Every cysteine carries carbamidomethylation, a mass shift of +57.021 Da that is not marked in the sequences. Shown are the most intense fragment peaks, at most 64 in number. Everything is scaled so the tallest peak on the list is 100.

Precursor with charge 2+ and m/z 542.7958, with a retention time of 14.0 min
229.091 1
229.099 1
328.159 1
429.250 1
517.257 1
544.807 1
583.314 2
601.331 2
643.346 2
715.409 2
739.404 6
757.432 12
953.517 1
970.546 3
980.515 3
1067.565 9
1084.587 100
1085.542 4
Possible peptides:
  NNVPSELRR	90%
Molecular formula: C44H77N17O15; Calculated monoisotopic mass: 1083.5785 Da; Intensity explained: 79%; Bond coverage: 3 of 8; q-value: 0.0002; Organism: Caulobacter vibrioides; Measured neutral mass: 1083.577 Da; Order taken from the database: P4-R9
Peak annotations:
1084.587 p
757.432 y6
970.546 y8
643.346 y5-NH3
328.159 b3
229.091 b2
953.517 y8-NH3

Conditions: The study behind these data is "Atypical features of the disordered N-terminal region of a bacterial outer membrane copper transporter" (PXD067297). Organism: Caulobacter vibrioides NA1000. Proteolysis was carried out with trypsin. Mass spectrometer: timsTOF Pro.